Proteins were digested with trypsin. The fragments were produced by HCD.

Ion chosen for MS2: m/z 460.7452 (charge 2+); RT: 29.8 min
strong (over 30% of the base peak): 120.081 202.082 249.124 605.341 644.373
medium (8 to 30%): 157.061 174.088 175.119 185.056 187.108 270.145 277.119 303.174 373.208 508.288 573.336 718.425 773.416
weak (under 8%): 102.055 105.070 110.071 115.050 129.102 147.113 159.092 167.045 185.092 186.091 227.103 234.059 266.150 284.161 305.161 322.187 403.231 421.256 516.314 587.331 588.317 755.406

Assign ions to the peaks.
y1	175.119
y3	403.231
y4	516.314
y5	573.336
y6	644.373
y7	773.416
b2	277.119
y7-H2O	755.406
a2	249.124
immonium E	102.055
immonium F	120.081

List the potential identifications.
FEAGLLDR (99%)

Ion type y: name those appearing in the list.
y1, y3, y4, y5, y6 and y7.

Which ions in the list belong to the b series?
b2.

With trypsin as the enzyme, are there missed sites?
Zero.

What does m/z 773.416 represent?
The peak at m/z 773.416 is y7: the last 7 residues (EAGLLDR), charge 1+.